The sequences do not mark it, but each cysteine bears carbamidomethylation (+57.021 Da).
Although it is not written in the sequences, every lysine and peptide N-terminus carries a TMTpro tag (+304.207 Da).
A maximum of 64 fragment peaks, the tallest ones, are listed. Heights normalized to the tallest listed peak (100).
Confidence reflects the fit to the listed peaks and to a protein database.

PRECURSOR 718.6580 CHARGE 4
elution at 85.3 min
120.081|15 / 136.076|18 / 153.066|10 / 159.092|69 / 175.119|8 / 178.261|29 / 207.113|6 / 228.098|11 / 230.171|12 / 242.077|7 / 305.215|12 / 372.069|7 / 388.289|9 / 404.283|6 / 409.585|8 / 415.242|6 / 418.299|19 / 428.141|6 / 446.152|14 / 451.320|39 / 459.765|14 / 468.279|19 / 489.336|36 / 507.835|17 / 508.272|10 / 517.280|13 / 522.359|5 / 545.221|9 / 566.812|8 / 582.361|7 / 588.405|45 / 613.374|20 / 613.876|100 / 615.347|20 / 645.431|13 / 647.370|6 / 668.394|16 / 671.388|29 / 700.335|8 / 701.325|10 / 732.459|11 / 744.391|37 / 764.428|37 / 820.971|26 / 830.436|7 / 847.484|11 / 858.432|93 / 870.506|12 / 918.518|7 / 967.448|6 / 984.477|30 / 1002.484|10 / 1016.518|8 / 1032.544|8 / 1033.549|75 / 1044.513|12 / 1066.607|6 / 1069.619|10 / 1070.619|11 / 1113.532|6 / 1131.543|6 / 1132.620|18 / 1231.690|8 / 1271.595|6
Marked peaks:
| m/z | ion |
|---|---|
| 451.32 | y1 +K |
| 582.36 | y2 +M |
| 507.84 | y3++ +K |
| 613.88 | y5++ +PD |
| 409.59 | y5+++ |
| 671.39 | y6++ +D |
| 764.43 | y7++ +W |
| 820.97 | y8++ +I |
| 870.51 | y9++ +V |
| 418.30 | b1 +I |
| 489.34 | b2 +A |
| 588.41 | b3 +V |
| 645.43 | b4 +G |
| 732.46 | b5 +S |
| 847.48 | b6 +D |
| 918.52 | b7 +A |
| 1033.55 | b8 +D |
| 1132.62 | b9 +V |
| 1231.69 | b10 +V |
| 159.09 | immonium W |
| 305.22 | cleaved tag |
Plausible peptides:
* IAVGSDADVVIWDPDKMK 99%
Modified residues: only the fixed ones | Theoretical neutral mass: 2870.6034 Da | Precursor mass error: -0.2 ppm | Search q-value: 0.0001 | Protein's organism: Mus musculus | Residues whose order the peaks leave open: P14-D15

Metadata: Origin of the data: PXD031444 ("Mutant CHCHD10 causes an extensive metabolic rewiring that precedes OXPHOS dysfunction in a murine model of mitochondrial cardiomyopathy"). The sample under study is from Mus musculus. Proteolysis: trypsin. How were the spectra acquired? On Orbitrap Fusion Lumos, using HCD.